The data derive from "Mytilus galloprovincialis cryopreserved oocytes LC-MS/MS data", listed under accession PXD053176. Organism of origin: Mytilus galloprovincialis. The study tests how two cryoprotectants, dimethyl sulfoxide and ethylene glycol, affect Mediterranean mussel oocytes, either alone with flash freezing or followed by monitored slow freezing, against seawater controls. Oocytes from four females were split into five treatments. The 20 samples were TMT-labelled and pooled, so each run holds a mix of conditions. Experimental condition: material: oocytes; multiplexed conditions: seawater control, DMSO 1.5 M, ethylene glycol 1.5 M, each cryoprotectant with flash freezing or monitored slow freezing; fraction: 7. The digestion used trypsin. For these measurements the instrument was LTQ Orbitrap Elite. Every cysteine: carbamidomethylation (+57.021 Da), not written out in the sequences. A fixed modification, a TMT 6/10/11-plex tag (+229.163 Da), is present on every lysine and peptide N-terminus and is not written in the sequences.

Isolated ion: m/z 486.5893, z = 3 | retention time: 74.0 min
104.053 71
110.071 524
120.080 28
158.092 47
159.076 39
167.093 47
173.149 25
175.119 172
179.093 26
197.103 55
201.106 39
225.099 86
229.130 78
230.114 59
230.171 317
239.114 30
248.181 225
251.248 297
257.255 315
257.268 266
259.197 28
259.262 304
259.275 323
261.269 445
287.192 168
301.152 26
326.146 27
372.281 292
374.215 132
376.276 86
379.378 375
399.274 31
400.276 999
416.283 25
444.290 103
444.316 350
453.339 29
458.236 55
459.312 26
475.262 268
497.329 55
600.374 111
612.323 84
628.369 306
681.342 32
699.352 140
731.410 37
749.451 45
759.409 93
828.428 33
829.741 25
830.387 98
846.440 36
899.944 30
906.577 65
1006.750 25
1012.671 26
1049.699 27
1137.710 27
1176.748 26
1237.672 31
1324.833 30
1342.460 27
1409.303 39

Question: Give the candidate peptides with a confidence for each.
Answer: GIPMMSHTGAAR
P(correct): 90%
Alternative assignments: none found

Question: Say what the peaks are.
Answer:
104.053  Imm-M
110.071  Imm-H
158.092  y1-NH3
159.076  int TG
175.119  y1
197.103  int SH-CO
225.099  int SH
229.130  y2-NH3
230.114  int TGA
230.171  tag ion
239.114  int HT
259.197  a1
287.192  b1
301.152  int TGAA
326.146  int SHT
372.281  a2
374.215  y4
400.276  b2
458.236  y5-NH3
475.262  y5
497.329  b3
600.374  a4
612.323  y6
628.369  b4
681.342  y7-H2O
699.352  y7
731.410  a5
759.409  b5
828.428  b6-H2O
830.387  y8
846.440  b6

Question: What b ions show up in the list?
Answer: b1, b2, b3, b4, b5 and b6.